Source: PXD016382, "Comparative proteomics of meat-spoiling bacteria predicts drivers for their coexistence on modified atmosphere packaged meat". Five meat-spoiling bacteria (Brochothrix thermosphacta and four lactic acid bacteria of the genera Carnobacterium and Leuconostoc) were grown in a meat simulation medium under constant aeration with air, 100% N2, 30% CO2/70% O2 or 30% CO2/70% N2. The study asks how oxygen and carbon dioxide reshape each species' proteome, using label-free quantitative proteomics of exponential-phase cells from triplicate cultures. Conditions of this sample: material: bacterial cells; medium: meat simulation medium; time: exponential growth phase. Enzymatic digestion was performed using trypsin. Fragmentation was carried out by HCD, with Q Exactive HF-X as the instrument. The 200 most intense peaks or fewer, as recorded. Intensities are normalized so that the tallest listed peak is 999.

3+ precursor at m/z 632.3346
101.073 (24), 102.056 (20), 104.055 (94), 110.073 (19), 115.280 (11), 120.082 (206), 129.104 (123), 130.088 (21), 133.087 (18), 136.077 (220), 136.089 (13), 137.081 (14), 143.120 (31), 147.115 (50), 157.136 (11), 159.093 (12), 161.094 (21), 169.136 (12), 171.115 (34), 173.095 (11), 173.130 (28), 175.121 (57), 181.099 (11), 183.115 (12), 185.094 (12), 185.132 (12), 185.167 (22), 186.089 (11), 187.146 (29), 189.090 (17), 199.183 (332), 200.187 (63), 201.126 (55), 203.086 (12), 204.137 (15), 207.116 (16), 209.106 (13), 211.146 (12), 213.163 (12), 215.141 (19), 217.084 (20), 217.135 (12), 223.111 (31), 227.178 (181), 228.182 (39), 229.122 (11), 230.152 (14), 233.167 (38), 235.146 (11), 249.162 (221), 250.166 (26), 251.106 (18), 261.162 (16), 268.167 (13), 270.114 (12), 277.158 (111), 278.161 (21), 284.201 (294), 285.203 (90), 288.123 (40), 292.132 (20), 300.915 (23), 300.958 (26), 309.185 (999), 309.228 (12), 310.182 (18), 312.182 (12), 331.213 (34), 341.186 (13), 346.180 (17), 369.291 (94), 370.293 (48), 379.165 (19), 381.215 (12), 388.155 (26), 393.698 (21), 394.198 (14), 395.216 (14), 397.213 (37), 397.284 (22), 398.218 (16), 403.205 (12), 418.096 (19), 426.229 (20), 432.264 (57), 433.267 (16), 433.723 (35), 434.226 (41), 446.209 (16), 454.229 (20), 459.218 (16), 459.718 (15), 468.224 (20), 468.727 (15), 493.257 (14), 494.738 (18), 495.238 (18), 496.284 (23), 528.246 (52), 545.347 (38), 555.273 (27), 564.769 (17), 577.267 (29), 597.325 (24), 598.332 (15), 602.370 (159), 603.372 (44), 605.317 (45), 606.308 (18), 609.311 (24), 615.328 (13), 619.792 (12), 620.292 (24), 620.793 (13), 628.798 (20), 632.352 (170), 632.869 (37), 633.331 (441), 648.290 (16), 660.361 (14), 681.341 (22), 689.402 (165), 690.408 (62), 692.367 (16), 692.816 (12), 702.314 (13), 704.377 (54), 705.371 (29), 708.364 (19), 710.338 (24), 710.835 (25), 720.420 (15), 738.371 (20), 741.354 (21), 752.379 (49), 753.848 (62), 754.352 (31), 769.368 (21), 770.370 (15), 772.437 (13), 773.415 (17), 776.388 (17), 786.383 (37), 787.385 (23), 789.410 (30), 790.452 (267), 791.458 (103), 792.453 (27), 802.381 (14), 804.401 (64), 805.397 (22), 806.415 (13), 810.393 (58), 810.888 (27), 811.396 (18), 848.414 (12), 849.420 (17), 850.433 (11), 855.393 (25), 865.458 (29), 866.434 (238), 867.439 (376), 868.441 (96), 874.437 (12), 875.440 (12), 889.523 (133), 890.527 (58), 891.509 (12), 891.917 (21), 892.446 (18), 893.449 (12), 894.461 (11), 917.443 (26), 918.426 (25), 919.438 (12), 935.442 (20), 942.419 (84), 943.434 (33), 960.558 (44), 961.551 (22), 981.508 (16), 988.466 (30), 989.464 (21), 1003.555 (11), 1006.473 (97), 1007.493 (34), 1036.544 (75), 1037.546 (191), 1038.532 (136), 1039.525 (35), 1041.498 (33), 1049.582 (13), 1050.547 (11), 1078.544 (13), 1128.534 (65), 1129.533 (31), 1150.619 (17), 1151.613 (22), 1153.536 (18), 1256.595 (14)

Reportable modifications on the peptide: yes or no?
Nope.

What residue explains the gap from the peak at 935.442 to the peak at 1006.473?
Observed difference: 71.031. Matching residue: alanine (A). Residue mass: 71.037.

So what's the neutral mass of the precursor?
1893.982 Da, calculated as (m/z − 1.00728) × 3.

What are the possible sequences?
ETKPSFNMAVTSGLTGVR (confidence 95%)

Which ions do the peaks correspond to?
175.121: y1 +R
331.213: y3 +GV
432.264: y4 +T
545.347: y5 +L
602.370: y6 +G
689.402: y7 +S
790.452: y8 +T
889.523: y9 +V
960.558: y10 +A
804.401: b7
935.442: b8 +M
468.224: b8^2+
1006.473: b9 +A
772.437: y8-18
341.186: b3-18
786.383: b7-18
393.698: b7-18^2+
459.218: b8-18^2+
988.466: b9-18
494.738: b9-18^2+
102.056: a1
403.205: internal MAVT
446.209: internal PSFN
648.290: internal PSFNMA
104.055: imm(M)
120.082: imm(F)
394.198: b7-18^2+ isotope
433.267: y4 isotope
459.718: b8-18^2+ isotope
468.727: b8^2+ isotope
495.238: b9-18^2+ isotope
603.372: y6 isotope
690.408: y7 isotope
787.385: b7-18 isotope
791.458: y8 isotope
805.397: b7 isotope
890.527: y9 isotope
989.464: b9-18 isotope